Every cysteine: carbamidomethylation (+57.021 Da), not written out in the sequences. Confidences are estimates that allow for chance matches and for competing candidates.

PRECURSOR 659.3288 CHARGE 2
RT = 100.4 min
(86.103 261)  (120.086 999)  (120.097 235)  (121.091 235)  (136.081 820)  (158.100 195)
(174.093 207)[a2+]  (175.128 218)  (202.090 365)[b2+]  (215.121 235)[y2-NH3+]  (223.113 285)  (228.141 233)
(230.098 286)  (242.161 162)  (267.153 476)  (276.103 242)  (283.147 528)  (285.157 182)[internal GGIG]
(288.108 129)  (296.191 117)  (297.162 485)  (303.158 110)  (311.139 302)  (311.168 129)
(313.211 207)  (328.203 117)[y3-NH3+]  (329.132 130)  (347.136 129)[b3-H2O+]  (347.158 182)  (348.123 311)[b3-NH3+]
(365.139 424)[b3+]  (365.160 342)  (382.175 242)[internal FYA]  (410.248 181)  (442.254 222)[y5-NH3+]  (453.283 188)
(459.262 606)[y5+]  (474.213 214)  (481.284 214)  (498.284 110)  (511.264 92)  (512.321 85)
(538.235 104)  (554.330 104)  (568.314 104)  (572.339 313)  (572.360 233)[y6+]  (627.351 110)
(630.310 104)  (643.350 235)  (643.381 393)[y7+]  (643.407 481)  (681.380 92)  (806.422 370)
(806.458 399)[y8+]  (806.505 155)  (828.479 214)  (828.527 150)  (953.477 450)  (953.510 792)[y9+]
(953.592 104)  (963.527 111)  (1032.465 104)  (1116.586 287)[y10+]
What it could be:
#1 NSYFYAIGGIGR (prob. 99%)
Precursor mass error: -6.3 ppm
Intensity explained: 31%
Cleavages seen: 6 of 11
Stretches of unproven order: N1-S2, G8-R12

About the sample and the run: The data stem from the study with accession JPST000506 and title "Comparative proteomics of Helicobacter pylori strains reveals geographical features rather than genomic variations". Recorded for this sample: organism: Helicobacter pylori. Digestion of the proteins employed trypsin.